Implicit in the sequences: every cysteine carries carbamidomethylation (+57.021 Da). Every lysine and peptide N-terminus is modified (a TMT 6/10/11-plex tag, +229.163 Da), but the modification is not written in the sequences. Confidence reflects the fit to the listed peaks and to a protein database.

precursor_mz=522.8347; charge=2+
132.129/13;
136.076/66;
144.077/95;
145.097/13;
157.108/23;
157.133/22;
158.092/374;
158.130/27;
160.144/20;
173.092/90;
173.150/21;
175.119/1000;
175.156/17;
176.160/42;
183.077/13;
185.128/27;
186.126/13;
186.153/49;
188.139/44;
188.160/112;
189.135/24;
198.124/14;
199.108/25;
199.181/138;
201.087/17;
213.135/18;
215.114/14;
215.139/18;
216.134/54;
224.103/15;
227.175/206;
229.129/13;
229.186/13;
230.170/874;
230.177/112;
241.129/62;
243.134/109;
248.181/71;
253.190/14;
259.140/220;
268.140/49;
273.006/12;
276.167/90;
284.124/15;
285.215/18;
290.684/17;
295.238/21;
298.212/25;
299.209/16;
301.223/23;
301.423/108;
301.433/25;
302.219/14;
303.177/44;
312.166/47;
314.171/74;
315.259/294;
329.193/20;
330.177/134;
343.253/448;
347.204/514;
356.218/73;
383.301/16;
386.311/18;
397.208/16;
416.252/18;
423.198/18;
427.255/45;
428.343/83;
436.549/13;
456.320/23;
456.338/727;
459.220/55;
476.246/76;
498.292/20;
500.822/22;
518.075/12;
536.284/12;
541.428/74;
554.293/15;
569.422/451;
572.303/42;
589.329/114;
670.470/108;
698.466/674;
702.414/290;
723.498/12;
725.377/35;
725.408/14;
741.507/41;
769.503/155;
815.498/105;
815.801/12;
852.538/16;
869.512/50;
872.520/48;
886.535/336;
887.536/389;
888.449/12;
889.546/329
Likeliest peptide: LLLEATR (99%)
Modified residues: only the fixed ones
Chemical formula: C44[13C]4H86N11[15N]O13
Monoisotopic mass: 1043.6542 Da
Error: +0.6 ppm
Intensity explained: 72%
Backbone bonds with an ion: 6 of 6
Taxon: Mus musculus
Precursor neutral mass: 1043.655 Da
Fragment ions:
175.12: y1
276.17: y2
347.20: y3
476.25: y4
589.33: y5
702.41: y6
343.25: b1
456.34: b2
569.42: b3
698.47: b4
769.50: b5
157.11: y1-H2O
158.09: y1-NH3
259.14: y2-NH3
329.19: y3-H2O
330.18: y3-NH3
459.22: y4-NH3
572.30: y5-NH3
852.54: b6-H2O
315.26: a1
428.34: a2
541.43: a3
670.47: a4
741.51: a5
145.10: AT-CO internal
173.09: AT internal
183.08: EA-H2O internal
199.18: LL-CO internal
201.09: EA internal
215.14: LE-CO internal
227.18: LL internal
243.13: LE internal
314.17: LEA internal
356.22: LLE internal
427.26: LLEA internal
230.17: whole tag

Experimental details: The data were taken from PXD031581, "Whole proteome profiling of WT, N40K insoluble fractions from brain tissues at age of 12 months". The specimen is from Mus musculus. The sample: run type: fraction series; material: hippocampus; time: 12 months of age; extract: RIPA-insoluble fraction (8 M urea, 2% SDS); tmt mix: wild type and N40K transgenic; fraction: 25. Digestion protease: trypsin. Instrument: Q Exactive HF, HCD.